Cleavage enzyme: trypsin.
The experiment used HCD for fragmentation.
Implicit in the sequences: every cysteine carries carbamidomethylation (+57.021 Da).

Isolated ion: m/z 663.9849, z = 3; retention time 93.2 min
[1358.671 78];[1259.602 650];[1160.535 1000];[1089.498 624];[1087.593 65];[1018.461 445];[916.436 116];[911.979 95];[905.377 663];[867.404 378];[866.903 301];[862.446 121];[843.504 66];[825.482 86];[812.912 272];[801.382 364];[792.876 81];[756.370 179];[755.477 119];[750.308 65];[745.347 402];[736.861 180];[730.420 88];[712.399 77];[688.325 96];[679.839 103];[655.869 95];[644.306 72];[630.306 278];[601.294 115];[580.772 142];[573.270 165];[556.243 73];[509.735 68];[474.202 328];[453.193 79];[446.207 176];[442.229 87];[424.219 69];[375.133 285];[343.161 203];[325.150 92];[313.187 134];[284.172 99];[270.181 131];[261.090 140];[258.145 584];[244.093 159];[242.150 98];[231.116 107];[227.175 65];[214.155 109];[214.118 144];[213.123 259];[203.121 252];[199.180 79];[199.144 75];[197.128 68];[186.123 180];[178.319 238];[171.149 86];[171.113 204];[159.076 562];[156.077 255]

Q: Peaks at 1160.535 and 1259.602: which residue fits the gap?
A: The difference is 99.067, which corresponds to valine (V), residue mass 99.068.

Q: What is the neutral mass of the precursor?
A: Using (m/z − 1.00728) × 3, the mass is 1988.933 Da.

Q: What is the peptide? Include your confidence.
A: SAVMENVVAALCGSSTEKH [very high]

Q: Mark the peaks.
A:
- 156.077: y1
- 159.076: b2
- 171.113: AV internal
- 171.149: VV-CO internal
- 186.123: NV-CO internal
- 199.144: VV internal
- 203.121: VM-CO internal
- 214.118: NV internal
- 231.116: VM internal
- 242.150: VAA internal
- 244.093: EN internal
- 258.145: b3
- 261.090: ME internal
- 270.181: VVA internal
- 284.172: y2
- 313.187: NVV internal
- 325.150: ENV-H2O internal
- 343.161: ENV internal
- 375.133: MEN internal
- 442.229: ENVV internal
- 453.193: y8 2+
- 474.202: VMEN internal
- 509.735: y9 2+
- 580.772: y11 2+
- 601.294: y5
- 630.306: y12 2+
- 679.839: y13 2+
- 688.325: y6
- 736.861: y14 2+
- 745.347: y7
- 792.876: y15-NH3 2+
- 801.382: y15 2+
- 866.903: y16 2+
- 867.404: y16 2+ isotope
- 905.377: y8
- 916.436: y17 2+
- 1018.461: y9
- 1089.498: y10
- 1160.535: y11
- 1259.602: y12
- 1358.671: y13

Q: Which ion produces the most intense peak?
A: For m/z 1160.535, the assignment is y11: the last 11 residues (AALCGSSTEKH), charge 1+.

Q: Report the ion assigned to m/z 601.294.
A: You are looking at y5 at m/z 601.294, which corresponds to the last 5 residues (STEKH), charge 1+.

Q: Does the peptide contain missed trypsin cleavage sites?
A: 1, after K18.

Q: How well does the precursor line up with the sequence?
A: The m/z should be 663.9838 in theory, so the error is +1.7 ppm.